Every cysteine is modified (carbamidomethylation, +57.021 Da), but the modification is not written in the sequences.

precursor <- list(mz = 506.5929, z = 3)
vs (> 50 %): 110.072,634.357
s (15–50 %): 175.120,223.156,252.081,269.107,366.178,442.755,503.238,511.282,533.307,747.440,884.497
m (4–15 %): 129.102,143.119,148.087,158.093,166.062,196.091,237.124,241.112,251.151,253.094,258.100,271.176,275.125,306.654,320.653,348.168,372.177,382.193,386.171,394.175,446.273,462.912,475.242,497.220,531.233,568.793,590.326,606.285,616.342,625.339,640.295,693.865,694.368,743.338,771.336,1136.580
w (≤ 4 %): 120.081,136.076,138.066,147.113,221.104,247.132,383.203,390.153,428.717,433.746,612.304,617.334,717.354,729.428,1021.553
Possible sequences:
#1 MHIDHHITSSALR	0.99
Elemental formula: C64H104N22O19S
Calculated monoisotopic mass: 1516.7569 Da
Mass error: -0.0 ppm
Intensity explained: 77%
Cleavages seen: 10 of 12
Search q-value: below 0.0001
Precursor neutral mass: 1516.757 Da
Order taken from the database: S10-L12
Matched peaks:
110.072	imm(H)
158.093	y1-NH3
175.120	y1
223.156	internal HI-CO
241.112	a2
247.132	internal HH-CO
251.151	internal HI
253.094	internal DH
269.107	b2
271.176	y2-NH3
275.125	internal HH
366.178	internal HID
382.193	b3
386.171	b6^2
390.153	internal DHH
433.746	y8-H2O^2
442.755	y8^2
446.273	y4
462.912	y12^3
497.220	b4
503.238	internal HIDH
511.282	y9^2
533.307	y5
568.793	y10^2
616.342	y6-H2O
617.334	y6-NH3
625.339	y11^2
634.357	y6
693.865	y12^2
694.368	y12^2 13C
729.428	y7-H2O
743.338	a6
747.440	y7
771.336	b6
884.497	y8
1021.553	y9
1136.580	y10

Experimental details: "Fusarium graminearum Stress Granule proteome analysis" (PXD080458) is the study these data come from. The origin of the sample is Fusarium graminearum. The study characterises heat shock-induced stress granule-like structures in the wheat pathogen Fusarium graminearum, using purification followed by RNA-seq and proteomics. Proteins in the stress granule-enriched fraction were compared with whole-cell lysate under heat shock to find putative stress granule components, such as the mRNA export factor FgYra1. Experimental condition: extract: stress granule-enriched fraction. Digestion was done with trypsin. Measurements were performed with Q Exactive as the instrument.